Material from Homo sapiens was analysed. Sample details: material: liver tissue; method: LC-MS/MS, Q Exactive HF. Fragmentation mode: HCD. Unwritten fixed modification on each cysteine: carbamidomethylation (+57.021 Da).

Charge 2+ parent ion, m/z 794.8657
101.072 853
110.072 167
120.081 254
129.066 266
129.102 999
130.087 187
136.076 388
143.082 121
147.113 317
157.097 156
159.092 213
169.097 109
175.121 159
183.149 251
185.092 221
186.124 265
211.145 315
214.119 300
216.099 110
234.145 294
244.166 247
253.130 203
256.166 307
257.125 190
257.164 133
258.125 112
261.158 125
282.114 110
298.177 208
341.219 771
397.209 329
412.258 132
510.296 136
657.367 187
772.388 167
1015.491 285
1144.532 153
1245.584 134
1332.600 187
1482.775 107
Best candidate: GAQSTEGWDFLYSK [almost certain]
Mods: none | Error: -2.3 ppm | Share of listed intensity explained: 57% | Bond coverage: 11 of 13 | Source protein: Endoplasmic reticulum aminopeptidase 1 (ERAP1, Q9NZ08) | Position in protein: 775-788 | Precursor neutral mass: 1587.717 Da | Residues the ladder does not order: G1-A2, G7-W8
Fragment assignments: 147.113 y1, 234.145 y2, 397.209 y3, 510.296 y4, 657.367 y5, 772.388 y6, 1015.491 y8, 1144.532 y9, 1245.584 y10, 1332.600 y11, 129.066 b2, 257.125 b3, 129.102 y1-H2O, 130.087 y1-NH3, 101.072 a2, 216.099 int. QS, 261.158 int. FL, 120.081 immonium F, 136.076 immonium Y, 159.092 immonium W